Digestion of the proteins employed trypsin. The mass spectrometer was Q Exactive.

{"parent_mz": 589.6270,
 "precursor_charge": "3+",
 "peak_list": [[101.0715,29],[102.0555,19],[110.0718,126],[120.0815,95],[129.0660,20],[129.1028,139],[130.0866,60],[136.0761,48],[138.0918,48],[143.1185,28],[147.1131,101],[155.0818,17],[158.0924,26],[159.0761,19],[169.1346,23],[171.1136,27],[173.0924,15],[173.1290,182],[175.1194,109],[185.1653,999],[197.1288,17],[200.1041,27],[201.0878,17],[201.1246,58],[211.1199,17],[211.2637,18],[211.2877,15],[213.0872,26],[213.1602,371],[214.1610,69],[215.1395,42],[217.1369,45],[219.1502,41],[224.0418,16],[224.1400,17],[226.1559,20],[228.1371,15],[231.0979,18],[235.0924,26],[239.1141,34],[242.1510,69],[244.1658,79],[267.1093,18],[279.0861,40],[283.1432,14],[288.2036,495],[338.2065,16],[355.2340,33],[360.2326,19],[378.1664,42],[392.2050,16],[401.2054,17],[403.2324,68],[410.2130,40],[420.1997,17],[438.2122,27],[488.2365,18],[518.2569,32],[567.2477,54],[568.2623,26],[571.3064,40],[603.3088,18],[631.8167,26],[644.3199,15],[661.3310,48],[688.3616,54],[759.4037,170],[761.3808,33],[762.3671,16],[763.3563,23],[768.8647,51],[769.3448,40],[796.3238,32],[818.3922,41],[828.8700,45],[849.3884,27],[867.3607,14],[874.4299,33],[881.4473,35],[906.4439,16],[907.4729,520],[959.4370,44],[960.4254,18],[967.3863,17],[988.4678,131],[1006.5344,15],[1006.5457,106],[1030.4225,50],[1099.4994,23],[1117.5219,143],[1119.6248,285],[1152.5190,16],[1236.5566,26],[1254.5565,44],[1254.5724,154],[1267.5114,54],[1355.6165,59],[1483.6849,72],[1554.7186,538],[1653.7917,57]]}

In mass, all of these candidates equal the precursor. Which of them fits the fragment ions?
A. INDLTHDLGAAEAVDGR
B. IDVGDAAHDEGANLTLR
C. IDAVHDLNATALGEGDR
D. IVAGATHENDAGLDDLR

(D)
b and y ion matches: 4 for A, 3 for B, 3 for C and 15 for D.

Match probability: 99%
Peak annotations: 101.0715 int(AG-CO); 102.0555 imm. E; 110.0718 imm. H; 129.0660 int(AG); 143.1185 int(VA-CO); 155.0818 int(AT-H2O); 158.0924 y1-NH3; 171.1136 int(VA); 173.0924 int(AT); 175.1194 y1; 185.1653 a2; 200.1041 int(AGA); 211.1199 int(TH-CO); 213.1602 b2; 214.1610 b2 M+1; 228.1371 int(VAG); 239.1141 int(TH); 242.1510 int(AGL); 267.1093 int(HE); 288.2036 y2; 403.2324 y3; 518.2569 y4; 688.3616 y6; 759.4037 y7; 768.8647 y15-H2O++; 769.3448 y15-NH3++; 818.3922 y16-H2O++; 874.4299 y8; 988.4678 y9; 1099.4994 y10-H2O; 1117.5219 y10; 1236.5566 y11-H2O; 1254.5724 y11; 1355.6165 y12; 1483.6849 y14; 1554.7186 y15; 1653.7917 y16